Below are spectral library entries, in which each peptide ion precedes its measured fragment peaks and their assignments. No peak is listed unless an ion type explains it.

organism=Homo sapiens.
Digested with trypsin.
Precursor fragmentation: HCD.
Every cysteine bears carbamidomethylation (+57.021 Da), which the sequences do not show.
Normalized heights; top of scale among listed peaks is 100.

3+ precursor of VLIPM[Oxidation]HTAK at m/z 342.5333
mass = 104.052 intensity = 2 assignment = immonium M
mass = 110.071 intensity = 17 assignment = immonium H
mass = 129.102 intensity = 30 assignment = y1-H2O
mass = 130.086 intensity = 10 assignment = y1-NH3
mass = 147.113 intensity = 19 assignment = y1
mass = 185.165 intensity = 48 assignment = a2
mass = 213.161 intensity = 21 assignment = b2
mass = 318.677 intensity = 36 assignment = y6-CH4SO^2
mass = 350.676 intensity = 100 assignment = y6^2
mass = 382.156 intensity = 7 assignment = internal PM[Oxidation]H
mass = 407.221 intensity = 9 assignment = y7^2
mass = 438.242 intensity = 5 assignment = y4-H2O
mass = 456.259 intensity = 16 assignment = y4
mass = 483.206 intensity = 5 assignment = internal PM[Oxidation]HT
mass = 539.298 intensity = 6 assignment = y5-CH4SO
mass = 554.243 intensity = 10 assignment = internal PM[Oxidation]HTA
mass = 603.298 intensity = 11 assignment = y5
mass = 636.346 intensity = 29 assignment = y6-CH4SO
mass = 682.337 intensity = 6 assignment = y6-H2O
mass = 700.345 intensity = 61 assignment = y6
Assignment confidence: 98%